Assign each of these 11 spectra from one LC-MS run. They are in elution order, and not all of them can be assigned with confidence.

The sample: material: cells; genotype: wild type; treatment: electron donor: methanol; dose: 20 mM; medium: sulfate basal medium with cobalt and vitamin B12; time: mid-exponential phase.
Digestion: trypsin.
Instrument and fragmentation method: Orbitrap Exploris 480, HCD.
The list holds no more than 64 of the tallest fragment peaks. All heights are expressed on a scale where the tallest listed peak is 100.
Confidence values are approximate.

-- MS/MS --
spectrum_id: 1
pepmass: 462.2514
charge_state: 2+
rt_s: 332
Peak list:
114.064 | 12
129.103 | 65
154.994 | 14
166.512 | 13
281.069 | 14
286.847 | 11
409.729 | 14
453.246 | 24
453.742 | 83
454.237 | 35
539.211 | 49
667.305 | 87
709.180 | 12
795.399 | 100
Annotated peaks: y6 (539.21); y7 +K (667.31); y8 +K (795.40); b8^2+ (409.73); parent-18^2+ (453.25); parent-17^2+ (453.74)
Suggested sequence: KKKPAGGES with a sodium ion in place of a proton (+21.982 Da) (unlocalised) [highly likely, 90%]

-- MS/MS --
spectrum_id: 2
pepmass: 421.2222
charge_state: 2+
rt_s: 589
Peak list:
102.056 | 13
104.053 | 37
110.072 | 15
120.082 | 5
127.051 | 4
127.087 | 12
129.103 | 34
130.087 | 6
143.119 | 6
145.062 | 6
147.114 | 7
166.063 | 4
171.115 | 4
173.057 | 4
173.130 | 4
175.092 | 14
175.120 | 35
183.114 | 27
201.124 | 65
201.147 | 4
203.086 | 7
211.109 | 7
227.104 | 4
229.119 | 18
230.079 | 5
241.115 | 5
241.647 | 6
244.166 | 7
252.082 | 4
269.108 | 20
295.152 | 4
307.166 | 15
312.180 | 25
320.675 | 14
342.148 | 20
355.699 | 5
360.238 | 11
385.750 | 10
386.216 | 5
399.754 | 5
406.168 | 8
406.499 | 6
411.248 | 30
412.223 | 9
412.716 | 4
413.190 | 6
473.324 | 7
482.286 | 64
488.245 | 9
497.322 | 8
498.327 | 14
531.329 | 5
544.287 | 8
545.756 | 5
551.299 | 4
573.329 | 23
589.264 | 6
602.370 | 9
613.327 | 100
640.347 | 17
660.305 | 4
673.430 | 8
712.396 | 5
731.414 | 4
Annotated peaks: y1 +R (175.12); y2 +H (312.18); y3 +V (411.25); y4 +A (482.29); y4^2+ (241.65); y5 +M (613.33); y5^2+ (307.17); y6 +V (712.40); b2 +EV (229.12); y2-17 (295.15); b2-18 (211.11); b3-18 (342.15); b4-18 (413.19); a1 (102.06); a2 (201.12); internal AV-28 (143.12); internal AV (171.12); internal MA-28 (175.09); internal MA (203.09); immonium M (104.05); immonium H (110.07)
Suggested sequence: EVMAVHR [almost certain, 99%]

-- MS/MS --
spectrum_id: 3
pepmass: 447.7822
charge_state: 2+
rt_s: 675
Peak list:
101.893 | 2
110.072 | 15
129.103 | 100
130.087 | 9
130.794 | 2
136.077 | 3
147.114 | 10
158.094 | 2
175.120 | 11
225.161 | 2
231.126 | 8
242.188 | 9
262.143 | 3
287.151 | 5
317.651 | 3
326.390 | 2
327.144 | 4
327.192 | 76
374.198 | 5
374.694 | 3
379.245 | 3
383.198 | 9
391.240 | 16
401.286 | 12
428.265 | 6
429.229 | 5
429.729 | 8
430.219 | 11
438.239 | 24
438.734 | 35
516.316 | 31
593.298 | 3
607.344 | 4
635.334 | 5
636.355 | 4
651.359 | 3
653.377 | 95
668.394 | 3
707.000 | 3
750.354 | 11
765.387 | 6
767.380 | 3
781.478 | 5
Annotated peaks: y1 +R (175.12); y3 +IL (401.29); y4 +D (516.32); y5 +H (653.38); y5^2+ (327.19); b2 +KI (242.19); b3 +H (379.25); y1-17 (158.09); y5-17 (636.36); b2-17 (225.16); immonium H (110.07)
Suggested sequence: KIHDILR [highly likely, 90%]

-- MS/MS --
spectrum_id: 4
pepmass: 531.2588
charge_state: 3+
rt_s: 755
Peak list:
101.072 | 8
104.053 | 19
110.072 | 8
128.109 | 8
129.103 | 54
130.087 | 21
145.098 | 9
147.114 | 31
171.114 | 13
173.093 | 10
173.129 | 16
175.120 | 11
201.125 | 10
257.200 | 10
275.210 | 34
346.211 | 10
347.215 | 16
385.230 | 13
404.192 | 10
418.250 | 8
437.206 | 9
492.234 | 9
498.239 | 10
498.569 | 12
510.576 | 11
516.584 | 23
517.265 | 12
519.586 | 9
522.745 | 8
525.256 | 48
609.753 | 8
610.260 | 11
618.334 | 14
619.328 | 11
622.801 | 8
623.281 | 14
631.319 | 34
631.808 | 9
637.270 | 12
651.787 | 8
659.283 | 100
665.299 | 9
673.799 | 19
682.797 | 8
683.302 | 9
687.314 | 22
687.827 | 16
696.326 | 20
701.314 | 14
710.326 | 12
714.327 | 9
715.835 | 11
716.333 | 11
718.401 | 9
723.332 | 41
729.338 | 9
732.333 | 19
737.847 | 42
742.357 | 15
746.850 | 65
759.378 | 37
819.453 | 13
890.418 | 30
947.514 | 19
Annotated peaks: y1 +K (147.11); y2 +K (275.21); y11^2+ (696.33); y12^2+ +T (746.85); y12^3+ (498.24); b2 +VT (201.13); b12^2+ (723.33); y1-18 (129.10); y1-17 (130.09); y2-18 (257.20); y11-18^2+ (687.31); y12-18^2+ (737.85); b12-18^2+ (714.33); a2 (173.13); parent-18^3+ (525.26); y12^3+ iso1 (498.57)
Suggested sequence: VTEKYELTEADKK with a calcium ion in place of two protons (+37.947 Da); the site is not settled [about even, 40%] / something else [about even, 60%]

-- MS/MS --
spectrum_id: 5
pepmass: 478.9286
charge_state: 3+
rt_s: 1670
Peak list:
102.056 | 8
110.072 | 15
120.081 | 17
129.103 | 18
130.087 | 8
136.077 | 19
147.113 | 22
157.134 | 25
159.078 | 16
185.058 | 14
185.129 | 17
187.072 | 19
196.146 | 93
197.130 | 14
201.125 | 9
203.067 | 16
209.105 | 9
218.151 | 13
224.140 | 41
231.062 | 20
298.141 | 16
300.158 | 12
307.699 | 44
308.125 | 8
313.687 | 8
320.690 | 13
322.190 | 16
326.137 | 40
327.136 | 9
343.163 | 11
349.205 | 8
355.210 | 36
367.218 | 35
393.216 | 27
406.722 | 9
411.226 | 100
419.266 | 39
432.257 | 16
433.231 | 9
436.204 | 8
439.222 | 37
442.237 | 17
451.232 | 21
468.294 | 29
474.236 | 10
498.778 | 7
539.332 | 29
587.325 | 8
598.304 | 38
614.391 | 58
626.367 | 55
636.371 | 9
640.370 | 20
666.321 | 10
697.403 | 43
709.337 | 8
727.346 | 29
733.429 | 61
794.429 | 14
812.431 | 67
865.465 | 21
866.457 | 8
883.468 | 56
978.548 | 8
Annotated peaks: y1 +K (147.11); y2 +A (218.15); y3 +H (355.21); y4 +L (468.29); y5 +A (539.33); y6 +S (626.37); y6^2+ (313.69); y7 +A (697.40); y7^2+ (349.21); y8 +D (812.43); y8^2+ (406.72); y9 +A (883.47); y9^2+ (442.24); y10^2+ +L (498.78); b3 +IN[Ammonia-loss]D (326.14); b4 +L (439.22); y1-18 (129.10); y1-17 (130.09); y2-17 (201.13); y8-18 (794.43); y9-18 (865.47); y9-18^2+ (433.23); y10-18 (978.55); b3-18 (308.13); a3 (298.14); a4 (411.23); internal LAD (300.16); internal ALH (322.19); immonium H (110.07)
Suggested sequence: IN[Ammonia-loss]DLLADASALHAK [more likely than not, 70%] / something else [less likely, 30%]

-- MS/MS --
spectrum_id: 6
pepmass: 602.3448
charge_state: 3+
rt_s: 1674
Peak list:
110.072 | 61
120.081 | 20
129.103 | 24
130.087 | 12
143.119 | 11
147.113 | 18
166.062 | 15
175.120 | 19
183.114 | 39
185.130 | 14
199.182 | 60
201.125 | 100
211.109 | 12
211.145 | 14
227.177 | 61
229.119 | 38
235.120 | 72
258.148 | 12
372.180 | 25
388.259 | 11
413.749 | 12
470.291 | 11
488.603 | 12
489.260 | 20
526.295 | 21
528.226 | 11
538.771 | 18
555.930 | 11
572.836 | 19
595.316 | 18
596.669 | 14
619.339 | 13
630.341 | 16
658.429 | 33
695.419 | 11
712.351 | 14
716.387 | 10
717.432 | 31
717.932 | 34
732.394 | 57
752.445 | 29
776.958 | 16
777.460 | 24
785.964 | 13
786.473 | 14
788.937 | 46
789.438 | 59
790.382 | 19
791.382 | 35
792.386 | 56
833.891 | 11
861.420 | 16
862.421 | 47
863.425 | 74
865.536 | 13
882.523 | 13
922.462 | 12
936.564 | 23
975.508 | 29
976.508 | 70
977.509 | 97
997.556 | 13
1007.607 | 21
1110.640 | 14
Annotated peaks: y1 +R (175.12); y6 (658.43); y8 +SH (882.52); y9 +D (997.56); y10 +L (1110.64); y13^2+ +PLL (717.43); y14^2+ +H (785.96); b2 +PH (235.12); b3 +H (372.18); y14-18^2+ (776.96); parent-17^3+ (596.67); immonium H (110.07); y13^2+ iso1 (717.93); y14-18^2+ iso1 (777.46)
Suggested sequence: PHHPLLLDSHSLGLIR [highly likely, 85%] / something else [less likely, 15%]

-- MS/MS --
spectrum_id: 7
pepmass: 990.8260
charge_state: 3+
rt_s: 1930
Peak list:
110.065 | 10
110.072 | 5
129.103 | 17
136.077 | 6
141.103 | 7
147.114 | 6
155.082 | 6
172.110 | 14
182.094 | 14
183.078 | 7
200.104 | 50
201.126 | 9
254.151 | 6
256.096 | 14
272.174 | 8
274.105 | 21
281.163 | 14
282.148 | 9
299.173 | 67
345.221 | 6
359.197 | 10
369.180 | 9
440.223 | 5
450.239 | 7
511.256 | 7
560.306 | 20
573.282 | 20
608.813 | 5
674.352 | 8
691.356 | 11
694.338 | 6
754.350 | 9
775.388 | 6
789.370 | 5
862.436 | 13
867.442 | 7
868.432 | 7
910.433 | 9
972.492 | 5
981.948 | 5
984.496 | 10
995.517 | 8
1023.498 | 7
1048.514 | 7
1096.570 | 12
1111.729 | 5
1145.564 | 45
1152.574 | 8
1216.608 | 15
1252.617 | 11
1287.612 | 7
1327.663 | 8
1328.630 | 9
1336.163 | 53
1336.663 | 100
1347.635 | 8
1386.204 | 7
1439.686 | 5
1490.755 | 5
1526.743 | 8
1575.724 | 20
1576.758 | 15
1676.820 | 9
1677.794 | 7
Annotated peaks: y1 +K (147.11); y5 (560.31); y6 +N (674.35); y7 +T (775.39); y8 +S (862.44); y9 +W (1048.51); y10 +P (1145.56); y10^2+ (573.28); y11 +A (1216.61); y11^2+ (608.81); y12 +M (1347.64); y14 +PM (1575.72); y15 +T (1676.82); y24^2+ (1287.61); y25^2+ +P (1336.16); b2 +QA (200.10); b3 +V (299.17); y1-18 (129.10); y25-17^2+ (1327.66); b2-18 (182.09); b2-17 (183.08); b3-18 (281.16); b3-17 (282.15); b5-17 (450.24); b17-18^2+ (868.43); a2 (172.11); parent-18^3+ (984.50); internal PAAE (369.18); internal PAAEAA (511.26); y25^2+ iso1 (1336.66)
Suggested sequence: QAVPAAEAANELKTPMMAPWSTNPNTTK at M+1 [about even, 45%] / QAVPAAEAAN[Deamidated]ELKTPMMAPWSTNPNTTK [about even, 40%] / something else [less likely, 15%]
The extra dalton could be deamidation or an isotope peak.

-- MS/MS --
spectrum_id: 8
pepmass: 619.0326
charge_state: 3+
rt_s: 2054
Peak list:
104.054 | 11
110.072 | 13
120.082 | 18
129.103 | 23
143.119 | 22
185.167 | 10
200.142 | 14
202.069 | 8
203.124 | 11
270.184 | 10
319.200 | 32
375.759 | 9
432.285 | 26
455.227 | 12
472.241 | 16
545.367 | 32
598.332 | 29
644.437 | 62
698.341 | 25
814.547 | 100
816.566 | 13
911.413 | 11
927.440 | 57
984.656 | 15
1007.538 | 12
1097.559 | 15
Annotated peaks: y3 +TAK (319.20); y4 +L (432.29); y5 +L (545.37); y6 +V (644.44); y8 +GI (814.55); y10 +GI (984.66); b4 (472.24); b6 +PE (698.34); b9 +ATG (927.44); b11 +IG (1097.56); y1-18 (129.10); y2-18 (200.14); b9-18^2+ (455.23); internal GIV (270.18)
Suggested sequence: VKEDPEATGIGIVLLTAK at M+1 [almost certain, 99%]

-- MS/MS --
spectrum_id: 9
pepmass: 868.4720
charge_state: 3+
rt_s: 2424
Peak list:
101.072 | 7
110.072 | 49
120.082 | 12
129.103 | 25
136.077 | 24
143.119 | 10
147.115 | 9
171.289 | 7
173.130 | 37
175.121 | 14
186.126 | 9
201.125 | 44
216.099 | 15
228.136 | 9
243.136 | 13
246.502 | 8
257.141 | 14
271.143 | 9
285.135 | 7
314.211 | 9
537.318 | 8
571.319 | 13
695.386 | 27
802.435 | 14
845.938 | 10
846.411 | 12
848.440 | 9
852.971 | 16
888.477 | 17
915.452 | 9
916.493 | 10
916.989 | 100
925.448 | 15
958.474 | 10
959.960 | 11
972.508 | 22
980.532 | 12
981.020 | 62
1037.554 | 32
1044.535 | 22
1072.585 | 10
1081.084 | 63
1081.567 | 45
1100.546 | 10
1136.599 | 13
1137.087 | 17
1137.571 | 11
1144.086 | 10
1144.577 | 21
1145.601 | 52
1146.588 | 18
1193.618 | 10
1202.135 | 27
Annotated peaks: y1 +R (175.12); y12^2+ (695.39); y14^2+ +VN[Deamidated] (802.44); y15^2+ +T (852.97); y16^2+ +A (888.48); y17^2+ +G (916.99); y18^2+ +Q (981.02); y19^2+ +L (1037.55); y20^2+ +S (1081.08); y21^2+ +E (1145.60); y22^2+ +L (1202.14); b2 +TV (201.13); b3 +L (314.21); y18-17^2+ (972.51); y21-18^2+ (1136.60); y21-17^2+ (1137.09); y22-17^2+ (1193.62); b16-18^2+ (848.44); a2 (173.13); internal LE (243.14); immonium Q (101.07); immonium F (120.08); immonium Y (136.08)
Suggested sequence: TVLESLQGATVN[Deamidated]FVPRPPASYSLR [highly likely, 85%] / something else [less likely, 15%]

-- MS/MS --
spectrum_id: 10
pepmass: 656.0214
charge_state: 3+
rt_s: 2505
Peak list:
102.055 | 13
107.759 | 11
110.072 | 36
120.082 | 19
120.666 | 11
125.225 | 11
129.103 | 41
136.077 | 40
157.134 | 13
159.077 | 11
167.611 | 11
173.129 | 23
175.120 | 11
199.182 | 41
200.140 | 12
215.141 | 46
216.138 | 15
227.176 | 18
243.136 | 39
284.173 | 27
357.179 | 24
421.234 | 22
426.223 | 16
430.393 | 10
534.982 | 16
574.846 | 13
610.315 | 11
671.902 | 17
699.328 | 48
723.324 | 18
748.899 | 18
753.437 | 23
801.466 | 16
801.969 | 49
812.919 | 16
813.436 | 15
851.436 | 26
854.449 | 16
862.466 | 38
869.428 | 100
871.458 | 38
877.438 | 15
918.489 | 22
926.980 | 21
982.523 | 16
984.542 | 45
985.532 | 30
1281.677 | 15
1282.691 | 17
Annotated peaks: y2 +HK (284.17); y3 +H (421.23); y5 +YD (699.33); y7 +GI (869.43); y8 +I (982.52); y11 +GEL (1281.68); y13^2+ +SK (748.90); y15^2+ +NL (862.47); y16^2+ +E (926.98); b2 +LE (243.14); b3 +N (357.18); b8 (871.46); b9 +L (984.54); y1-18 (129.10); a2 (215.14); internal LI-28 (199.18); internal SK (216.14); internal LI (227.18); immonium E (102.06); immonium H (110.07); immonium Y (136.08); y11 iso1 (1282.69)
Suggested sequence: LENLSKGELIGIYDHHK [almost certain, 99%]

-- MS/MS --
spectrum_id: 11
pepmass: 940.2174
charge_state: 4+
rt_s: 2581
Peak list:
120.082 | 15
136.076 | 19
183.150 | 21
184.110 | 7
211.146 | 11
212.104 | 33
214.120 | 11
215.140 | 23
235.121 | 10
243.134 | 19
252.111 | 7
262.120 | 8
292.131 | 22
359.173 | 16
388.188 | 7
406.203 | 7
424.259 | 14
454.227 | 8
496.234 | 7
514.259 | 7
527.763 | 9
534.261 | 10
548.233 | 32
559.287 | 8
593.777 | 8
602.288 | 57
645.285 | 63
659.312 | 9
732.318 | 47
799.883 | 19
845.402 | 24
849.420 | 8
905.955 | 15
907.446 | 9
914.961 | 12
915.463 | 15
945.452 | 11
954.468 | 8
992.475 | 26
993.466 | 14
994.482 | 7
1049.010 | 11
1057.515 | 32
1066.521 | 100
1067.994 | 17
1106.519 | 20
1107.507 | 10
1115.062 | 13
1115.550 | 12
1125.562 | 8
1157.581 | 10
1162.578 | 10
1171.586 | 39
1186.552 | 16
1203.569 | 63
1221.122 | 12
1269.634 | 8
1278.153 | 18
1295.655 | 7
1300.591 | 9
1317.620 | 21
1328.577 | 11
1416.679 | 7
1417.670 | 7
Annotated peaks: y4 (548.23); y5 +P (645.29); y6 +S (732.32); y7 +I (845.40); y8 +F (992.48); y9 +N (1106.52); y10 +P (1203.57); y10^2+ (602.29); y11 +N (1317.62); y11^2+ (659.31); y12 +V (1416.68); b2 +EI (243.13); b3 +Y (406.20); b4 +Q (534.26); b7 +PWH (954.47); b15^2+ (914.96); b18^2+ +STD (1066.52); b19^2+ +P (1115.06); b20^2+ +I (1171.59); b21^2+ +V (1221.12); b22^2+ +N (1278.15); y10-17 (1186.55); y10-17^2+ (593.78); y11-17 (1300.59); b3-18 (388.19); b14-18^2+ (849.42); b15-18^2+ (905.96); b18-18^2+ (1057.52); b20-18^2+ (1162.58); b22-17^2+ (1269.63); a2 (215.14); internal PI-28 (183.15); internal NP-28 (184.11); internal PI (211.15); internal NP (212.10); internal NV (214.12); internal PH (235.12); internal HN (252.11); internal NF (262.12); internal YQ (292.13); internal PNF (359.17); internal PIVN (424.26); internal PHNF (496.23); immonium F (120.08); immonium Y (136.08); b15^2+ iso1 (915.46)
Suggested sequence: EIYQPWHTFKDNVGISTDPIVNPNFISPHNFM [highly likely, 90%]